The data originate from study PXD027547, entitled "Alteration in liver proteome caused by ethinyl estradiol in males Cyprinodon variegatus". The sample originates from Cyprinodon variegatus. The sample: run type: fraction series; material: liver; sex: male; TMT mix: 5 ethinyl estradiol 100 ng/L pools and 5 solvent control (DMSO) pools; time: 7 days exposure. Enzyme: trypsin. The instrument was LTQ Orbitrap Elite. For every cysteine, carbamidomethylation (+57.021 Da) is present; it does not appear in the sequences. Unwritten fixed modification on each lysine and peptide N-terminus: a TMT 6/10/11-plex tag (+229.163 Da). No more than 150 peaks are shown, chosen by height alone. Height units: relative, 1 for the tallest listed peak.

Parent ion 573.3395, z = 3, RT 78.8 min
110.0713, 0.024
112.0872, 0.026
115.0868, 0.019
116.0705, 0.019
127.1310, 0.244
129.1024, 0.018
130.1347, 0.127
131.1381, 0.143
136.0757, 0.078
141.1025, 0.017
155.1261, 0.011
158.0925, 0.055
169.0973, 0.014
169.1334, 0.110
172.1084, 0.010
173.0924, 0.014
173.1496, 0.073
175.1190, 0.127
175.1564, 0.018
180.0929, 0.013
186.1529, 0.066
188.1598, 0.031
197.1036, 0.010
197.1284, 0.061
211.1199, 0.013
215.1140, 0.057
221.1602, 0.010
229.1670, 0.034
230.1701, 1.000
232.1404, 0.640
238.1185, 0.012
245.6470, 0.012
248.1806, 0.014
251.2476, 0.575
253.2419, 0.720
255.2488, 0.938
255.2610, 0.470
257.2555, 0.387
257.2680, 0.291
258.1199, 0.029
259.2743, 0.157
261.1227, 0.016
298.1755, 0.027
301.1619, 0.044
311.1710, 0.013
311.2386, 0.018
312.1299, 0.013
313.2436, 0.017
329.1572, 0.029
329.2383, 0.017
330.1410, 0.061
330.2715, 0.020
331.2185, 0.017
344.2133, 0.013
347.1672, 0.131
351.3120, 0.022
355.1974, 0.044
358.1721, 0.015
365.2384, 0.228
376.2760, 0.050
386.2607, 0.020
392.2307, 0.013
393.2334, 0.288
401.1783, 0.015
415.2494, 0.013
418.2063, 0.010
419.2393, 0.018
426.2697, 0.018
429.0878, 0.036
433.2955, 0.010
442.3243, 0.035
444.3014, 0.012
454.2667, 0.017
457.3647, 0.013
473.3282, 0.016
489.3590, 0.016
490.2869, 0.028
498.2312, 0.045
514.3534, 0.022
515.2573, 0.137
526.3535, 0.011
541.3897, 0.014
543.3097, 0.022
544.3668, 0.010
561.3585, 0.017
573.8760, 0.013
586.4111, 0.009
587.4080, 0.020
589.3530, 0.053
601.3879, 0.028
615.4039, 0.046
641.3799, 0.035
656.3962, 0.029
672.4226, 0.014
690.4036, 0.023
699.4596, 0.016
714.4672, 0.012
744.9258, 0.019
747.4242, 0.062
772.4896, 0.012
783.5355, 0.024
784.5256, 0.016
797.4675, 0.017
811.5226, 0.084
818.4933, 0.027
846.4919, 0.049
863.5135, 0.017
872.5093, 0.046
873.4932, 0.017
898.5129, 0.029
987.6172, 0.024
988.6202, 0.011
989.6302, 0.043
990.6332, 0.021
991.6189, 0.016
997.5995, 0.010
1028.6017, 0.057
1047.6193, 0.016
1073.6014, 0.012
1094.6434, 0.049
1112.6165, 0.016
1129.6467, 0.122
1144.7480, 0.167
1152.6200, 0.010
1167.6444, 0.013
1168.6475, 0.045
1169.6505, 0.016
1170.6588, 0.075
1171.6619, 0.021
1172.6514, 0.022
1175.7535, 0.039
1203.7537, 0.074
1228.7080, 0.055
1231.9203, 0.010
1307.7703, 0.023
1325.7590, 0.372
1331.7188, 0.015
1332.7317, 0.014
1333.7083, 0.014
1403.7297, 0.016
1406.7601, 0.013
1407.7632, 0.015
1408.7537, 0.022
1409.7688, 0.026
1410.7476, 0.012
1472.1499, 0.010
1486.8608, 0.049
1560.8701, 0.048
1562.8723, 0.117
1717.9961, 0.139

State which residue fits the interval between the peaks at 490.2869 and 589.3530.
Measured gap 99.0661 versus residue mass 99.0684: a match to valine (V).

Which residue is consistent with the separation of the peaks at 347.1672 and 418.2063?
Observed 71.0391, residue mass 71.0371, matched to alanine (A).

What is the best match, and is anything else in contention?
YPVTGVKPAN(deam)GR
Reliability: 99%
Other possibilities: none in contention

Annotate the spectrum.
R-NH3 immonium 112.0872
reporter 127.1310
reporter 130.1347
reporter 131.1381
Y immonium 136.0757
y1-NH3 158.0925
y1 175.1190
y2-NH3 215.1140
intact tag 230.1701
y2 232.1404
int. PVT 298.1755
y3-H2O 329.1572
y3-NH3 330.1410
y3 347.1672
int. PVTG 355.1974
a1 365.2384
b1 393.2334
y4-NH3 401.1783
y4 418.2063
int. PVTGV 454.2667
b2 490.2869
y5-NH3 498.2312
int. GVK 514.3534
y5 515.2573
int. KPA 526.3535
a3 561.3585
b3 589.3530
int. TGVK 615.4039
int. KPAN(deam) 641.3799
b4 690.4036
b5 747.4242
int. PVTGVK 811.5226
a6 818.4933
b6 846.4919
y6 872.5093
y8 1028.6017
y9-NH3 1112.6165
y9 1129.6467
a7 1175.7535
b7 1203.7537
y10 1228.7080
y11-H2O 1307.7703
y11 1325.7590
b10 1486.8608
prec 1717.9961

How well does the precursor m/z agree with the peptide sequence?
The theoretical value, m/z 573.3382, yields a relative error of +2.2 ppm.